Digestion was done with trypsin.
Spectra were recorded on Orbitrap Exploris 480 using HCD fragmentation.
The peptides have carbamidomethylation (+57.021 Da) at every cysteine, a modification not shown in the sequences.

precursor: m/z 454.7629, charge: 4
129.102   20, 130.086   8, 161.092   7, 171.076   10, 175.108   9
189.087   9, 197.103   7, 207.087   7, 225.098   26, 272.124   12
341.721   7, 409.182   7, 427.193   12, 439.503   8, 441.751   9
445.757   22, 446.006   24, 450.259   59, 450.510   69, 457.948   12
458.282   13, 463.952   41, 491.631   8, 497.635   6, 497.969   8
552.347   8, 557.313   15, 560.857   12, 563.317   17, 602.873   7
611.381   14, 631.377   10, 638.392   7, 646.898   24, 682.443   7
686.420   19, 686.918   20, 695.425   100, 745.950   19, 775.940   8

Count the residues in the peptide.
Residue count: 17.

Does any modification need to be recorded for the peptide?
The answer is no.

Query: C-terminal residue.
K (lysine).

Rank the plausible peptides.
HSTTPATPRGKPGRKPK
Match confidence: 99%
Runners-up: none close

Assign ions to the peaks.
y1-H2O = 129.10, y1-NH3 = 130.09, int. ST-CO = 161.09, int. ST-H2O = 171.08, int. ST = 189.09, a2 = 197.10, b2-H2O = 207.09, b2 = 225.10, y6 2+ = 341.72, b4-H2O = 409.18, b4 = 427.19, precursor-H2O 4+ = 450.26, precursor-NH3 4+ = 450.51, y13 3+ = 463.95, y14 3+ = 497.64, y14 3+ M+1 = 497.97, y10-NH3 2+ = 552.35, b16 3+ = 557.31, y10 2+ = 560.86, y11-NH3 2+ = 602.87, y11 2+ = 611.38, y12 2+ = 646.90, y13-H2O 2+ = 686.42, y13-NH3 2+ = 686.92, y13 2+ = 695.43, y14 2+ = 745.95

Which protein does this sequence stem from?
Chromodomain-helicase-DNA-binding protein Mi-2 homolog isoform X1 (LOC113504594, A0A7E5WPT3), residues 272 to 288.